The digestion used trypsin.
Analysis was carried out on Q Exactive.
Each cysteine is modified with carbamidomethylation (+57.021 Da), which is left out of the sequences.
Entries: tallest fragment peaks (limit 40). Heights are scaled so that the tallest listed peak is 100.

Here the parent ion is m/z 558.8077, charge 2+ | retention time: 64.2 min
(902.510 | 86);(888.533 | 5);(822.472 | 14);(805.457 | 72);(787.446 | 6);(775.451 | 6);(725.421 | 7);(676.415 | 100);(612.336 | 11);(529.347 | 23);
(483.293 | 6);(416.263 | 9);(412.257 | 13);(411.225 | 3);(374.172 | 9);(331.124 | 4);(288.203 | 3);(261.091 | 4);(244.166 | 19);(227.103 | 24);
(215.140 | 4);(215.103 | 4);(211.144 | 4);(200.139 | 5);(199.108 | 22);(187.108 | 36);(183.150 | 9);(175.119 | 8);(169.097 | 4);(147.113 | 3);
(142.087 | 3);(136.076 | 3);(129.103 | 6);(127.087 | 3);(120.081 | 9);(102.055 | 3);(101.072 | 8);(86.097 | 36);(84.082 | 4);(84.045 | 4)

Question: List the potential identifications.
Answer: DVPEFLQLR - almost certain

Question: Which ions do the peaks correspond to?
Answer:
- 84.045: immonium E-H2O
- 86.097: immonium L/I
- 101.072: immonium Q
- 102.055: immonium E
- 120.081: immonium F
- 175.119: y1
- 187.108: a2
- 199.108: int(PE-CO)
- 215.103: b2
- 227.103: int(PE)
- 288.203: y2
- 374.172: int(PEF)
- 416.263: y3
- 529.347: y4
- 676.415: y5
- 787.446: y6-H2O
- 805.457: y6
- 902.510: y7
Looks chimeric with: DSQMEFLPIEAPAPK (3+, m/z 558.28): y1 147.113, y2 244.166, b3 331.124, y4 412.257, y5 483.293, y6 612.336, y7 725.421, y8 822.472